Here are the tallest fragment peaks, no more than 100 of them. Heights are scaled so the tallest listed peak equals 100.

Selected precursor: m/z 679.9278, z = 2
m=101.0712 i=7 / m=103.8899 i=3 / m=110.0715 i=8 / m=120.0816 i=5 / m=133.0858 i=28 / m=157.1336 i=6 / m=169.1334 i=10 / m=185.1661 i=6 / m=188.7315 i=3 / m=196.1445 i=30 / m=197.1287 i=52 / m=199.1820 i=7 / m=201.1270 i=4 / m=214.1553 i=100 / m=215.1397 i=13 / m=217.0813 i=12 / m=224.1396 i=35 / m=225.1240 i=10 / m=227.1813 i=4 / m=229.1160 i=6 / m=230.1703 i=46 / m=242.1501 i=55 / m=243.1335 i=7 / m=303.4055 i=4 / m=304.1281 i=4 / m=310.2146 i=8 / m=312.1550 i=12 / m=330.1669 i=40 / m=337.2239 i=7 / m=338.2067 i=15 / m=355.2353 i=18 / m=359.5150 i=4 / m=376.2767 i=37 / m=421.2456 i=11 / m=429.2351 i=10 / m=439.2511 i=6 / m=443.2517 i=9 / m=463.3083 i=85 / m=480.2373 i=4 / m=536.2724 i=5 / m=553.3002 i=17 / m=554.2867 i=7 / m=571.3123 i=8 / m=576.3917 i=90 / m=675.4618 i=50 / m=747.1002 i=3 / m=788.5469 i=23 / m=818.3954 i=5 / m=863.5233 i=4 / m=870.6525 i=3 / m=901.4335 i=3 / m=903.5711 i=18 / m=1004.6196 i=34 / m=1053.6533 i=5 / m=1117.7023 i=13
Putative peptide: QLITDLVISK(tmt)
Chance of being right: 99%
Elemental formula: C59[13C]4H112N13[15N]O18; Error: +2.0 ppm; Share of listed intensity explained: 81%; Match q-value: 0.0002; Protein: Synapsin-2 (Syn2, Q64332); Organism: Mus musculus; Neutral mass: 1357.841 Da; Order taken from the database: Q1-L2
Peak annotations:
* 214.1553 = a2
* 576.3917 = y3
* 463.3083 = y2
* 242.1501 = b2
* 197.1287 = int IT-H2O
* 675.4618 = y4
* 230.1703 = intact tag
* 330.1669 = int ITD
* 376.2767 = y1
* 224.1396 = b2-H2O
* 1004.6196 = y7
* 788.5469 = y5
* 903.5711 = y6
* 355.2353 = b3
* 553.3002 = b5-H2O
* 338.2067 = b3-NH3
* 215.1397 = int IT
* 1117.7023 = y8
* 217.0813 = int TD
* 312.1550 = int ITD-H2O
* 225.1240 = b2-NH3
* 429.2351 = int TDLV
* 443.2517 = int LITD
* 571.3123 = b5
* 554.2867 = b5-NH3
* 337.2239 = b3-H2O
* 101.0712 = a1
* 439.2511 = b4-NH3

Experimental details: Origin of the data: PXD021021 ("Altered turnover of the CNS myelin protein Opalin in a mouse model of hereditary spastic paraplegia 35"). The origin of the sample is Mus musculus. Conditions of this sample: material: brain myelin; mixed conditions: wild type and FA2H knockout at 6, 13 and 17 months. Proteolysis was carried out with trypsin. Source instrument: LTQ Orbitrap Velos. Fragment m/z values are singly charged equivalents where a charge could be assigned, and as recorded otherwise.